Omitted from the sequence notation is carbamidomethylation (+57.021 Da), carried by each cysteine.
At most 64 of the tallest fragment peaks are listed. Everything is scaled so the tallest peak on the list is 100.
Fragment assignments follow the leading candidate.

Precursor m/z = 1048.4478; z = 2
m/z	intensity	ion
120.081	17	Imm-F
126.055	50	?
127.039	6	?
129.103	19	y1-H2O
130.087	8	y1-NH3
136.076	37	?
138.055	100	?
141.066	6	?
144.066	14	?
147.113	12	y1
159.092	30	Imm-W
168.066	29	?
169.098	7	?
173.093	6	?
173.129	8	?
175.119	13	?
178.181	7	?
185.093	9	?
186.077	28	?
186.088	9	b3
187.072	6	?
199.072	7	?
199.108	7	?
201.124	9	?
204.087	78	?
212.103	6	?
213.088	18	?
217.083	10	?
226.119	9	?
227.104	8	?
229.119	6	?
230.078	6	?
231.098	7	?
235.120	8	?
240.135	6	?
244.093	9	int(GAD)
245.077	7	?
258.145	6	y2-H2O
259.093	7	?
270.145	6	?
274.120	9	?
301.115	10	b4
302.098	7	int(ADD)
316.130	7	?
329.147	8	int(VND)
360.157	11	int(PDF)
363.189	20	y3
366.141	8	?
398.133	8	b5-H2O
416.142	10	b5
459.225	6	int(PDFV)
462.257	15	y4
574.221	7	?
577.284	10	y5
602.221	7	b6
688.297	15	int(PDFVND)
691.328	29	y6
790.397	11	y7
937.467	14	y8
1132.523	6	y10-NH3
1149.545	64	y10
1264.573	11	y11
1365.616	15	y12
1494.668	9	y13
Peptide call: GGADDWETDPDFVNDVSEK
Estimated confidence: 99%
Alternatives: none in contention
Molecular formula: C89H126N22O37 | Backbone bonds with an ion: 14 of 18 | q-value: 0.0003 | Neutral mass: 2094.881 Da | Specificity: one end was not made by the enzyme | Order not fixed by the main ion series: G1-A3, P10-D11, S17-E18

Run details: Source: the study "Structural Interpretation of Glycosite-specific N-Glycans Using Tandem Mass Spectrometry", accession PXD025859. The sample: organism: Mus musculus; material: brain; treatment: sialidase. Digested with trypsin. The mass spectrometer used was Orbitrap Fusion Lumos, with HCD as the fragmentation method.